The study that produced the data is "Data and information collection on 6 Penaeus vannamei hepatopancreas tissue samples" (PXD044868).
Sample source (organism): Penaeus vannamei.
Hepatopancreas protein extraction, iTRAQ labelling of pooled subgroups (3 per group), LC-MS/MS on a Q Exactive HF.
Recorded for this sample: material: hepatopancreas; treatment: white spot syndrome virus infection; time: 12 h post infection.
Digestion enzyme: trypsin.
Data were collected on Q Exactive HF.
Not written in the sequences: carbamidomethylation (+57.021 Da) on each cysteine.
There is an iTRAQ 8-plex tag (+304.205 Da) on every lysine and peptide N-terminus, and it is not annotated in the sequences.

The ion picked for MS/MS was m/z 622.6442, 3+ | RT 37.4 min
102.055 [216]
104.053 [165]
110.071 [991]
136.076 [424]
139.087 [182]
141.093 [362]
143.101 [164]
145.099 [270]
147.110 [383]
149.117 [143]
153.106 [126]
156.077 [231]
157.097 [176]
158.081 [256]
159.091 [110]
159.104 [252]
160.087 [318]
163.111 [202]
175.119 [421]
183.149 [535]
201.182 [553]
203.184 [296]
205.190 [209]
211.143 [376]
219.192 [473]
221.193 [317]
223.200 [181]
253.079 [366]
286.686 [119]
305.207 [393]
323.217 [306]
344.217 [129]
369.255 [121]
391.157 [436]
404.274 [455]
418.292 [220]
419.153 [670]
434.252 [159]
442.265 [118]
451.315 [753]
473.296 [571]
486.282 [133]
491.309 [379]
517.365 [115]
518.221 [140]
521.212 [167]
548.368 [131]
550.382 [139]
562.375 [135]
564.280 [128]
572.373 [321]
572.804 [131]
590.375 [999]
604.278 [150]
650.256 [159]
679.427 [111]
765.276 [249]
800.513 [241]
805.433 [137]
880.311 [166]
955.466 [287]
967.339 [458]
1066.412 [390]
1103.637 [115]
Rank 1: VSVPIVSDDECRDA - 0.99
Modified residues: only the fixed ones | Formula: C70[13C]7H128N21[15N]O29S | Calculated mass: 1864.9143 Da | Explained intensity: 26% | Neutral mass: 1864.911 Da | Residues whose order the peaks leave open: P4-I5, C11-A14
What each peak is: {"521.212": "y4+", "650.256": "y5+", "765.276": "y6+", "880.311": "y7+", "967.339": "y8+", "1066.412": "y9+", "404.274": "b1+", "491.309": "b2+", "590.375": "b3+", "800.513": "b5+", "473.296": "b2-H2O+", "572.373": "b3-H2O+", "102.055": "immonium E"}